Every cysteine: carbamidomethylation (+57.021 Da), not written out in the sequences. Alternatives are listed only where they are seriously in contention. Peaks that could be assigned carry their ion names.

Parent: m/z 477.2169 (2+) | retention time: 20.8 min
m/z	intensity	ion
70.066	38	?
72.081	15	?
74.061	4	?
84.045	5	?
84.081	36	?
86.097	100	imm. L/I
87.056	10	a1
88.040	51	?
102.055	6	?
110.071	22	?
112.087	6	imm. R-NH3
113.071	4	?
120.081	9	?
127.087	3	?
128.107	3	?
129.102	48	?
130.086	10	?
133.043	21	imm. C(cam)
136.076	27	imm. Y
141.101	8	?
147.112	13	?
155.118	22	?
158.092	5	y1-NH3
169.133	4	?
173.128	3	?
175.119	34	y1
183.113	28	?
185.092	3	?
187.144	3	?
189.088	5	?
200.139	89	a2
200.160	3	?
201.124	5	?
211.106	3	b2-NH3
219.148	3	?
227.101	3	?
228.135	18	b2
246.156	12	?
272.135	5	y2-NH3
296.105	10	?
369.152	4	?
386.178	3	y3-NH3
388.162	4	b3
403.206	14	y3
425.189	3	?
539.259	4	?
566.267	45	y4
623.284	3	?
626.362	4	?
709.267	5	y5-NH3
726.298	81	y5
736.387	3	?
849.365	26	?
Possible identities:
* NLCYNNR [90%]
Modifications: only the fixed ones; Monoisotopic mass: 952.4185 Da; Mass error: +0.8 ppm; Explained intensity: 52%; Bonds covered: 4 of 6; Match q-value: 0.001; Protein's organism: Dreissena polymorpha; Observed mass: 952.419 Da

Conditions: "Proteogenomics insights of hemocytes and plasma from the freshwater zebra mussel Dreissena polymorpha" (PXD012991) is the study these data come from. The sample was taken from Dreissena polymorpha. For digestion, trypsin was used. Data were collected on Q Exactive.